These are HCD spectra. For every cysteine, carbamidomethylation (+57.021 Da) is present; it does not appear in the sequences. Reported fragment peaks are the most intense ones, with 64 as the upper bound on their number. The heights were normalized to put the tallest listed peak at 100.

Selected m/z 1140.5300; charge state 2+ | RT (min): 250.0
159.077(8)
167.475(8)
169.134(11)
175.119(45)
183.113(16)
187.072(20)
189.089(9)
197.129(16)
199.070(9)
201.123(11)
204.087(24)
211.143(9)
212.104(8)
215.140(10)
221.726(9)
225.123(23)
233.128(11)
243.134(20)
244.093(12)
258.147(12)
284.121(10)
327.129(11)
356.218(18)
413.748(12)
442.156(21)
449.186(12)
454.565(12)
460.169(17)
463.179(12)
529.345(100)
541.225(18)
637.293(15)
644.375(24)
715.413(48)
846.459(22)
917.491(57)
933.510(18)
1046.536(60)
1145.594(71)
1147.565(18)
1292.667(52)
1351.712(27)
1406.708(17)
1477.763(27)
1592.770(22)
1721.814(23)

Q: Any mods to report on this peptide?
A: Nope.

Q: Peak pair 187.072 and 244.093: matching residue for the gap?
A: The difference is 57.021, which corresponds to glycine (G), residue mass 57.021.

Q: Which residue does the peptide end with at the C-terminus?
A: It is arginine (R).

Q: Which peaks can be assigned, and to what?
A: 175.119 y1 +R; 529.345 y5; 644.375 y6 +D; 715.413 y7 +A; 846.459 y8 +M; 917.491 y9 +A; 1046.536 y10 +E; 1145.594 y11 +V; 1292.667 y12 +F; 1406.708 y13 +N; 1477.763 y14 +A; 1592.770 y15 +D; 1721.814 y16 +E; 187.072 b2 +DA; 244.093 b3 +G; 460.169 b5 +DT; 442.156 b5-H2O; 541.225 b6-H2O; 159.077 a2; 183.113 int. TV-H2O; 201.123 int. TV

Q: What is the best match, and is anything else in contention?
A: DAGDTVEDANFVEAMADAGILR
Certainty: 99%
Alternatives: -